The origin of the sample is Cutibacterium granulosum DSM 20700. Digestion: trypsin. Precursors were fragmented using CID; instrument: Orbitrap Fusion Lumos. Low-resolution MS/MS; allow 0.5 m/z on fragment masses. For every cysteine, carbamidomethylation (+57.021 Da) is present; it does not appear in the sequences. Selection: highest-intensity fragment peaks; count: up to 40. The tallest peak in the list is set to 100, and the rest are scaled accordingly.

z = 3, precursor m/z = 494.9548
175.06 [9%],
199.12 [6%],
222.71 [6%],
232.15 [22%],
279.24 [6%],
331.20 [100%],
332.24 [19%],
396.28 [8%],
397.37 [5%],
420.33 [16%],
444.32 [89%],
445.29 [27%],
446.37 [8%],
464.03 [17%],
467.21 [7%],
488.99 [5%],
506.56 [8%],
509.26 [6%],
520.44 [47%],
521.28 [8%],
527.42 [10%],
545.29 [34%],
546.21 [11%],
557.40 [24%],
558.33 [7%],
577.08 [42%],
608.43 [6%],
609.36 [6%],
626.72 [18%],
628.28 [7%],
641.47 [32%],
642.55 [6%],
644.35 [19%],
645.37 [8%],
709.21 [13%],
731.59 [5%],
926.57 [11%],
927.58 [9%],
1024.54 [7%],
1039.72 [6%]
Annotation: {"y1": 175.06, "y2": 232.15, "y3": 331.20, "y4": 444.32, "y4²⁺": 222.71, "y5": 557.40, "y5²⁺": 279.24, "y9²⁺": 420.33, "b6": 644.35, "b10": 926.57, "b10²⁺": 464.03, "b11": 1039.72, "b11²⁺": 520.44, "b12²⁺": 577.08, "b13²⁺": 626.72, "precursor-H2O³⁺": 488.99, "y4 iso1": 445.29, "y5 iso1": 558.33, "b6 iso1": 645.37}
Sequence: VKGPDFPGGALIVGR, probability 99%
Formula: C68H111N19O18 | Precursor mass error: +4.8 ppm | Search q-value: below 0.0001 | Organism: Cutibacterium granulosum | Neutral mass: 1481.843 Da